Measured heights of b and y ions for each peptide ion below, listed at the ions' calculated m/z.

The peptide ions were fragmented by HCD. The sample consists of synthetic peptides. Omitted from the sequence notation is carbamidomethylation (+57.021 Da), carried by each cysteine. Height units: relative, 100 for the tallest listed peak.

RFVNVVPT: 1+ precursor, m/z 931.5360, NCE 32
217.118	22	y_2
304.177	10	b_2
403.245	10	b_3
517.288	29	b_4
529.298	8	y_5
616.357	36	b_5
715.425	100	b_6
812.478	18	b_7

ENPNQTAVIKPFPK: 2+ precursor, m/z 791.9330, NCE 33
147.113	8	y_1
244.093	22	b_2
244.166	100	y_2
391.234	9	y_3
455.188	4	b_4
488.287	84	y_4
500.813	2	y_9++
564.842	5	y_10++
616.382	43	y_5
621.864	10	y_11++
670.390	92	y_12++
684.295	2	b_6
727.412	5	y_13++
729.466	32	y_6
755.332	3	b_7
828.534	29	y_7
854.400	4	b_8
899.571	43	y_8
967.484	2	b_9
1000.619	45	y_9
1128.678	17	y_10
1242.720	11	y_11
1339.773	14	y_12

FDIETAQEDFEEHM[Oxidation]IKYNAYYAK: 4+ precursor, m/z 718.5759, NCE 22
263.103	61	b_2
376.187	22	b_3
505.229	11	b_4
689.644	11	y_16+++
709.350	11	y_11++
732.330	17	y_17+++
756.009	28	y_18+++
789.691	78	y_19+++
832.706	83	y_20+++
870.400	100	y_21+++
908.743	28	y_22+++
909.064	44	b_22+++
1033.962	6	y_16++

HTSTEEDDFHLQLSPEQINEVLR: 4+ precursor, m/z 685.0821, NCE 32
175.119	14	y_1
239.114	22	b_2
288.203	9	y_2
315.682	3	y_5++
372.224	5	y_6++
387.271	19	y_3
516.314	23	y_4
549.301	14	y_9++
556.236	5	b_5
600.234	23	b_10++
630.357	100	y_5
656.776	16	b_11++
685.279	12	b_6
720.805	65	b_12++
743.441	52	y_6
777.347	37	b_13++
800.306	3	b_7
820.863	38	b_14++
871.500	29	y_7
915.333	10	b_8
933.911	18	b_16++
997.940	16	b_17++
1000.542	8	y_8
1062.401	10	b_9
1097.595	9	y_9
1199.460	5	b_10
1312.544	8	b_11
1440.603	3	b_12
1553.687	3	b_13
1640.719	3	b_14

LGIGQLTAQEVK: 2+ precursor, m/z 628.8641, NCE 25
147.113	23	y_1
171.113	13	b_2
246.181	21	y_2
284.197	17	b_3
341.218	12	b_4
375.224	17	y_3
458.759	4	y_8++
469.277	22	b_5
487.269	6	y_9++
503.282	14	y_4
543.811	34	y_10++
572.322	15	y_11++
574.320	32	y_5
582.361	18	b_6
675.367	82	y_6
683.409	6	b_7
754.446	4	b_8
788.451	64	y_7
882.504	5	b_9
916.510	21	y_8
973.531	100	y_9
1011.547	11	b_10
1086.615	6	y_10
1110.615	11	b_11
1143.637	10	y_11

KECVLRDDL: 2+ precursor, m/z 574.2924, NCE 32
132.102	2	y_1
258.145	6	b_2
393.718	4	b_6++
418.175	4	b_3
451.232	8	b_7++
508.745	22	b_8++
517.244	3	b_4
518.257	28	y_4
630.328	3	b_5
631.341	22	y_5
730.409	24	y_6
890.440	100	y_7
1016.483	3	b_8
1019.483	99	y_8

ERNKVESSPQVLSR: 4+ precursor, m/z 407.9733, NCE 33
175.119	26	y_1
188.121	4	y_3++
262.151	46	y_2
286.151	2	b_2
314.182	1	b_5++
375.235	100	y_3
378.704	4	b_6++
400.194	4	b_3
422.220	4	b_7++
465.736	31	b_8++
474.303	59	y_4
514.262	11	b_9++
528.289	4	b_4
578.291	9	b_10++
602.362	4	y_5
627.357	4	b_5
756.400	8	b_6
843.432	3	b_7
930.464	12	b_8

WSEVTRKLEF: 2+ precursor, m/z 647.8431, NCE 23
166.086	45	y_1
274.119	15	b_2
295.129	13	y_2
403.161	12	b_3
408.213	5	y_3
500.782	23	b_8++
502.230	27	b_4
511.287	16	y_8++
554.803	29	y_9++
565.304	100	b_9++
603.277	6	b_5
692.409	8	y_5
759.378	4	b_6
793.457	25	y_6
887.473	16	b_7
892.525	18	y_7
1000.557	24	b_8
1021.568	24	y_8
1108.600	19	y_9

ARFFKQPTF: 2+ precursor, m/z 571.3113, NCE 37
166.086	15	y_1
228.146	17	b_2
267.134	51	y_2
325.692	2	b_5++
364.187	48	y_3
375.214	12	b_3
389.722	23	b_6++
438.248	13	b_7++
457.742	2	y_7++
488.772	6	b_8++
522.282	39	b_4
650.377	100	b_5
778.436	88	b_6

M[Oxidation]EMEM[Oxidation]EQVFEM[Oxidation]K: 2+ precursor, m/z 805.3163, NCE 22
147.113	15	y_1
277.085	57	b_2
294.148	36	y_2
408.126	51	b_3
423.191	56	y_3
537.168	28	b_4
570.259	100	y_4
667.277	28	y_10++
669.328	34	y_5
684.204	13	b_5
797.386	24	y_6
813.246	10	b_6
926.429	39	y_7
941.305	25	b_7
1040.373	59	b_8
1073.464	39	y_8
1187.442	35	b_9
1202.507	62	y_9
1316.484	15	b_10
1333.547	52	y_10
1463.520	7	b_11

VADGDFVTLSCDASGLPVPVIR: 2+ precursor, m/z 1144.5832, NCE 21
171.113	2	b_2
175.119	12	y_1
288.203	11	y_2
387.271	2	y_3
458.188	6	b_5
484.324	77	y_4
605.257	13	b_6
680.445	100	y_6
704.325	30	b_7
793.529	8	y_7
805.373	8	b_8
850.551	17	y_8
918.457	23	b_9
937.583	19	y_9
1002.017	3	y_19++
1005.489	7	b_10
1008.620	7	y_10
1095.049	3	y_21++
1123.647	3	y_11
1280.546	3	b_12
1283.678	19	y_12
1351.583	7	b_13
1370.710	57	y_13
1438.615	5	b_14
1483.794	17	y_14
1495.637	3	b_15
1584.841	42	y_15
1608.721	36	b_16
1683.910	9	y_16
1804.842	16	b_18